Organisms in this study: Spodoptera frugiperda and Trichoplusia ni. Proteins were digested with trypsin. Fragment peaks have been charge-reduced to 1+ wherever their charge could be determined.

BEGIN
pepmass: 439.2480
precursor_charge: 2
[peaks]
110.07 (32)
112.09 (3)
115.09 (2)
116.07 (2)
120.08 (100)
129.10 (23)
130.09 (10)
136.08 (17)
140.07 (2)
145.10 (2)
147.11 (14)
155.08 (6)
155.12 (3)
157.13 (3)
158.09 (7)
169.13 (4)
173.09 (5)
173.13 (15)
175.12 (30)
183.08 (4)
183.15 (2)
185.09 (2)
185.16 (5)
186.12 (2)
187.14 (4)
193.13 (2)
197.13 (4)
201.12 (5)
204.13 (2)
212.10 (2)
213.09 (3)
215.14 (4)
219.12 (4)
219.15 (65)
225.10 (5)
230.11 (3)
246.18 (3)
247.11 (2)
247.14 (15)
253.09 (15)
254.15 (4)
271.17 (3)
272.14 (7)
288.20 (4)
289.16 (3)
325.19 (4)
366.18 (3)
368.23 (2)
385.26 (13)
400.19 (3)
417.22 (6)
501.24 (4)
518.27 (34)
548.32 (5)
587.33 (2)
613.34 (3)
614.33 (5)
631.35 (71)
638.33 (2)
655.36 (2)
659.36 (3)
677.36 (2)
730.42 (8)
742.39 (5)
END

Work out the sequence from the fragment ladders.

Precursor at m/z 439.2480 and 2+, hence neutral mass 876.481 Da.

The y ladder begins at 19.018 (water plus a proton) and is read from the C-terminus:
y1 175.12: +156.10 = R
y2 289.16: +114.04 = N
y3 417.22: +128.06 = Q
y4 518.27: +101.05 = T
y5 631.35: +113.08 = L/I
y6 730.42: +99.07 = V
Subtracting the last y ion from MH+: 147.07 = F

The spectrum matches FVITQNR, whose calculated mass is 876.482 Da. The mass differences alone cannot distinguish L from I.

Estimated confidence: 0.99
Matched peaks:
* 120.08 = Imm-F
* 631.35 = y5
* 219.15 = a2
* 518.27 = y4
* 175.12 = y1
* 247.14 = b2
* 730.42 = y6
* 158.09 = y1-NH3
* 272.14 = y2-NH3
* 417.22 = y3
* 614.33 = y5-NH3
* 197.13 = IT-H2O internal
* 215.14 = IT internal
* 187.14 = IT-CO internal
* 501.24 = y4-NH3
* 230.11 = TQ internal
* 289.16 = y2
* 613.34 = y5-H2O
* 112.09 = Imm-R-NH3
* 400.19 = y3-NH3
* 212.10 = TQ-H2O internal